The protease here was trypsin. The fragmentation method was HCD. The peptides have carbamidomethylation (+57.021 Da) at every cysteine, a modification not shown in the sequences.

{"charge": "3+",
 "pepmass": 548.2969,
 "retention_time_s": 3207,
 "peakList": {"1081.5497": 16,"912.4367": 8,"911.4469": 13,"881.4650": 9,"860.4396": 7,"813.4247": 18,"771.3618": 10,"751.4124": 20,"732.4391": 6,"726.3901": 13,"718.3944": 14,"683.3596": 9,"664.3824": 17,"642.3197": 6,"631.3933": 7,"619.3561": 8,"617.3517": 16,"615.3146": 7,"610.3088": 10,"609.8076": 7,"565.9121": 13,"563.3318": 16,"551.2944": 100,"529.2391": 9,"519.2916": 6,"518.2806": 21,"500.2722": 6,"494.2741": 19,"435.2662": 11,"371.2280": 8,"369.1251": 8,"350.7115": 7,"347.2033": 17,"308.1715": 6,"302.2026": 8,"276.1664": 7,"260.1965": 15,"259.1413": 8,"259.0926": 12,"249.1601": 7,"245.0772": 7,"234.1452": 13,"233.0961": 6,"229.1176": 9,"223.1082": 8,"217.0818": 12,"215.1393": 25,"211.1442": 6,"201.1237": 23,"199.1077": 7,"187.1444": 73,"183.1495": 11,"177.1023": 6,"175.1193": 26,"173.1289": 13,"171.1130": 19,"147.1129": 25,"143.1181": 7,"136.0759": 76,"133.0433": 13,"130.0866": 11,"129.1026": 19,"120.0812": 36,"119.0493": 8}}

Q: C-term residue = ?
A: R, that is, arginine.

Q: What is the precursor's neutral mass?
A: Evaluating 3 × (m/z − 1.00728) gives 1641.869 Da.

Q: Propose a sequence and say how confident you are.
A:
* TPILHGLCSLGFATR (almost certain, 99%)

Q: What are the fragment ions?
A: imm F = 120.0812, imm C(cam) = 133.0433, a(2) = 171.1130, y(1) = 175.1193, b(2) = 199.1077, y(2)-NH3 = 259.1413, y(2) = 276.1664, int LHG = 308.1715, y(3) = 347.2033, y(4) = 494.2741, y(5) = 551.2944, y(11)++ = 609.8076, y(11)++ iso1 = 610.3088, b(6) = 619.3561, int PILHGL = 631.3933, y(6) = 664.3824, b(7) = 732.4391, y(7) = 751.4124, y(8) = 911.4469, y(10) = 1081.5497

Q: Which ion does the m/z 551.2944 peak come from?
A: m/z 551.2944: y(5), the last 5 residues (GFATR), charge 1+.

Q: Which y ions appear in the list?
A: y1, y2, y3, y4, y5, y6, y7, y8, y10 and y11.

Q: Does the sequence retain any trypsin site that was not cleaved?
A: No missed sites.